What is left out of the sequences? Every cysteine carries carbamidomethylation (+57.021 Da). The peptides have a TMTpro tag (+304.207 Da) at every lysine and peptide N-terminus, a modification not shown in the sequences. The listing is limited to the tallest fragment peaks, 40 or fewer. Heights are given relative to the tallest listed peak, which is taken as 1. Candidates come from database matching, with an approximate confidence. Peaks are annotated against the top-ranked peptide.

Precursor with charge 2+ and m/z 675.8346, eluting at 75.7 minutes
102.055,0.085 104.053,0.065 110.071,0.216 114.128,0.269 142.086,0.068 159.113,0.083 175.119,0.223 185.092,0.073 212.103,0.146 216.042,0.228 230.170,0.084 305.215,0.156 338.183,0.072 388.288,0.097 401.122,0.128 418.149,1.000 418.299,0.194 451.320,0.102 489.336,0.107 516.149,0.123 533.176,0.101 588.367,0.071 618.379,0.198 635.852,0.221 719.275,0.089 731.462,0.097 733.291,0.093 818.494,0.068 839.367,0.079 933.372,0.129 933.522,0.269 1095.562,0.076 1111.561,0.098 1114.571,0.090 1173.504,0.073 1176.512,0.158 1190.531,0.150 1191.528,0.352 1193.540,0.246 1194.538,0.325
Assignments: y1 at 175.119 | y2 at 418.149 | y3 at 533.176 | y5 at 733.291 | y7 at 933.372 | b1 at 418.299 | b2 at 489.336 | b3 at 618.379 | b4 at 731.462 | b5 at 818.494 | b6 at 933.522 | y2-NH3 at 401.122 | y3-NH3 at 516.149 | Imm-E at 102.055 | Imm-Y(ph) at 216.042 | cleaved tag at 305.215
Proposed peptide: LAELSDY[+79.9663]R - very high
Modifications: phosphorylation on Y7
Calculated mass: 1349.6553 Da
Explained intensity: 49%
Backbone bonds with an ion: 7 of 7
Taxon: Homo sapiens
Neutral mass: 1349.655 Da
Order not shown by the fragments: none

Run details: Organism(s): Homo sapiens. Experimental condition: material: cultured cancer cells; medium: RPMI-1640 with 10% FBS; extract: phosphotyrosine peptide immunoprecipitation then Fe-NTA enrichment. The proteins were cleaved with trypsin. The fragmentation method was HCD, and the measurements were made on Orbitrap Exploris 480.